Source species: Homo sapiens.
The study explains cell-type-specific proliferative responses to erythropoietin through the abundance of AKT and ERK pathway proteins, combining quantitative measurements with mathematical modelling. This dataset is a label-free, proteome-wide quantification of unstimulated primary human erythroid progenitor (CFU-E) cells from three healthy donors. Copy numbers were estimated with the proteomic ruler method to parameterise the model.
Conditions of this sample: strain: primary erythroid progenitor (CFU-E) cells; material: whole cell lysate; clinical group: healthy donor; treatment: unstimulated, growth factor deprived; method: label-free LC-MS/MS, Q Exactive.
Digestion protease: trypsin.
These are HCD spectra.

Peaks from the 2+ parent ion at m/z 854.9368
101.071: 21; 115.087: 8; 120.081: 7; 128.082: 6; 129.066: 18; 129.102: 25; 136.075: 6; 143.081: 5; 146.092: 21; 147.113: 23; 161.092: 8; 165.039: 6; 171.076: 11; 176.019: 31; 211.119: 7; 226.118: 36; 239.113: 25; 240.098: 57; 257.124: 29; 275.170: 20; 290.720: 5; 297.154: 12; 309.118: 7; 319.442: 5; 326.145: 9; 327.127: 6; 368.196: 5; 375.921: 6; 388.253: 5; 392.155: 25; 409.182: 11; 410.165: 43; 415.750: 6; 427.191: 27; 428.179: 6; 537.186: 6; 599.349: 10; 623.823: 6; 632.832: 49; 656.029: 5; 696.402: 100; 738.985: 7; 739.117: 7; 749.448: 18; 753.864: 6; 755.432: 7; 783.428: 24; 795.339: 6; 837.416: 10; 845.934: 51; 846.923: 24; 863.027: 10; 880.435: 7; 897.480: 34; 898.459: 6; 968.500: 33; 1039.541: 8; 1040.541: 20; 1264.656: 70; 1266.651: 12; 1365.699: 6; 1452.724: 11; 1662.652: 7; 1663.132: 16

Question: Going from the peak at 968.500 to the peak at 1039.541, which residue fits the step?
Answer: Spacing 71.041 -> alanine (A), residue mass 71.037.

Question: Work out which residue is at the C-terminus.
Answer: Lysine, i.e. K.

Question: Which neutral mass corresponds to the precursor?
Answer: Applying (m/z − 1.00728) × 2 yields 1707.859 Da.

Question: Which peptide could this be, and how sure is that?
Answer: QQSTPQAANSPPNLGAK [very strong]

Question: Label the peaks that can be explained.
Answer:
m/z 147.113: y1
m/z 275.170: y3
m/z 388.253: y4
m/z 599.349: y6
m/z 696.402: y7
m/z 783.428: y8
m/z 897.480: y9
m/z 968.500: y10
m/z 1039.541: y11
m/z 1264.656: y13
m/z 632.832: y13^2
m/z 1365.699: y14
m/z 1452.724: y15
m/z 257.124: b2
m/z 129.102: y1-H2O
m/z 880.435: y9-NH3
m/z 623.823: y13-H2O^2
m/z 239.113: b2-H2O
m/z 240.098: b2-NH3
m/z 326.145: b3-H2O
m/z 327.127: b3-NH3
m/z 427.191: b4-H2O
m/z 428.179: b4-NH3
m/z 101.071: a1
m/z 845.934: parent-H2O^2
m/z 115.087: int. AA-CO
m/z 129.066: int. GA
m/z 143.081: int. AA
m/z 226.118: int. PQ
m/z 297.154: int. PQA